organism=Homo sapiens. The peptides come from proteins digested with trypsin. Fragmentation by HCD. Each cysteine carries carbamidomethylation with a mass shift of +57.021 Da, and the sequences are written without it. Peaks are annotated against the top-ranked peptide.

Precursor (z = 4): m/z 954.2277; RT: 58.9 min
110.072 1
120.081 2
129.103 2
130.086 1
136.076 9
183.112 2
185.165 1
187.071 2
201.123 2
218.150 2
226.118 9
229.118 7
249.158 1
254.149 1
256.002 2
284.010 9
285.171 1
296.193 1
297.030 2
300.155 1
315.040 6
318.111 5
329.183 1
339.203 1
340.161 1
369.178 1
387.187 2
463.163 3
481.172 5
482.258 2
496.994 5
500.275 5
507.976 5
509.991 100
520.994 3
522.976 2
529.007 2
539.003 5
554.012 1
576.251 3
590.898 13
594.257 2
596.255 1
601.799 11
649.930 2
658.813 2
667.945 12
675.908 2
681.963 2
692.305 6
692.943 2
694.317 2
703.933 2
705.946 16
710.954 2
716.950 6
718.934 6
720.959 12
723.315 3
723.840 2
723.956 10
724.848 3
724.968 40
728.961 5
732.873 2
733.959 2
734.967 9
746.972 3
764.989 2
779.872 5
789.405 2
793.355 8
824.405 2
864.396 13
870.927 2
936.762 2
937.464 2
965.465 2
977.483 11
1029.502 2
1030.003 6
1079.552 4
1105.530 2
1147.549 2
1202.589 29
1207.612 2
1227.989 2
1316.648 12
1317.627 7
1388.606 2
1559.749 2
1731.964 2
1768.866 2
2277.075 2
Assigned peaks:
- Imm-H, 110.072
- y1-18, 129.103
- y1-17, 130.086
- Imm-Y, 136.076
- b2, 187.071
- y2-17, 201.123
- y2, 218.150
- int(ALD), 300.155
- b3, 318.111
- y3-18, 329.183
- int(PQL), 339.203
- int(NPQ), 340.161
- int(SALD), 387.187
- b4-18, 463.163
- b4, 481.172
- b5-18, 576.251
- b5, 594.257
- y11^2, 601.799
- y12^2, 658.813
- y6, 692.305
- b13^2, 723.315
- b14^2, 779.872
- y7, 793.355
- y8, 864.396
- b16-18^2, 870.927
- y9, 977.483
- b19^2, 1029.502
- y10, 1105.530
- y11, 1202.589
- y12, 1316.648
- b12, 1388.606
Sequence: EGMYIAEEIHNTGLLSALDLVEVNPQLATSEEEAK (high, 90%)
Modified residues: none
Chemical formula: C165H265N41O60S
Calculated mass: 3812.8666 Da
Precursor error: +4.0 ppm
Matched intensity: 29%
Taxon: Homo sapiens
Neutral mass: 3812.882 Da